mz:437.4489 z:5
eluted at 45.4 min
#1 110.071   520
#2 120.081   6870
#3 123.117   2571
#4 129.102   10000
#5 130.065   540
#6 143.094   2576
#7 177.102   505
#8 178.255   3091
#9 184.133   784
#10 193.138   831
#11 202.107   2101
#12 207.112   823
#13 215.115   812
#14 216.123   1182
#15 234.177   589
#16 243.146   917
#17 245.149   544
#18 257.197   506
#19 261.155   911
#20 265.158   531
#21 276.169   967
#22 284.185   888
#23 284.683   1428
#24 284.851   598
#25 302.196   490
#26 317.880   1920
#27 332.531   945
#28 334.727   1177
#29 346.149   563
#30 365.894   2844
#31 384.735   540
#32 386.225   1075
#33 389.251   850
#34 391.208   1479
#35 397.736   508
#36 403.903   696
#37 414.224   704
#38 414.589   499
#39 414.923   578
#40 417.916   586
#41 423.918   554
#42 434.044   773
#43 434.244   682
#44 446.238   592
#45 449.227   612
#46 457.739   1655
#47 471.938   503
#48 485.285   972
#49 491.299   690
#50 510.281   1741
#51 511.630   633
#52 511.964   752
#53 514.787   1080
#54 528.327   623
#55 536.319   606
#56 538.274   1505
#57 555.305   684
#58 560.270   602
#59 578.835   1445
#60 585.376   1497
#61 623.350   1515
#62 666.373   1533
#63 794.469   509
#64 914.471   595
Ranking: {"RFSFKKSFKLSGFSFKKN": 0.99}
PTMs: none | Chemical formula: C105H159N27O24 | Calculated mass: 2182.2051 Da | Precursor mass error: +1.4 ppm | Intensity explained: 37% | Bond coverage: 13 of 17 | Source protein: Myristoylated alanine-rich C-kinase substrate (MARCKS, P29966) | Stretches of unproven order: R1-S3, S7-F8, K17-N18
Labelled peaks: 120.081 = imm F | 243.146 = y(2)-H2O | 261.155 = y(2) | 386.225 = b(9) 3+ | 389.251 = y(3) | 391.208 = b(3) | 397.736 = b(6) 2+ | 414.224 = y(7) 2+ | 423.918 = b(10) 3+ | 434.044 = precursor-NH3 5+ | 434.244 = precursor-NH3 5+ iso1 | 449.227 = y(8)-NH3 2+ | 457.739 = y(8) 2+ | 471.938 = b(12) 3+ | 491.299 = int. SFKK | 510.281 = a(4) | 514.787 = b(8) 2+ | 536.319 = y(4) | 538.274 = b(4) | 578.835 = b(9) 2+ | 623.350 = y(5) | 666.373 = b(5) | 794.469 = b(6) | 914.471 = y(8)

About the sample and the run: Sampled organism(s): Homo sapiens. Immunopeptidomics atlas of medulloblastoma: HLA class I and class II peptides were immunoprecipitated from tumors of patients and sequenced by LC-MS/MS to find tumor-associated antigens, compared against a benign immunopeptidome database and integrated with transcriptomic and epigenetic data. Each tumor gives HLA class I and, for some, class II eluates, often with repeated injections. Recorded for this sample: material: brain tumor tissue; clinical group: medulloblastoma; extract: HLA class II immunoprecipitation (Tü39 and L243). No protease was used to prepare these peptides. These are HCD spectra acquired on Orbitrap Fusion Lumos.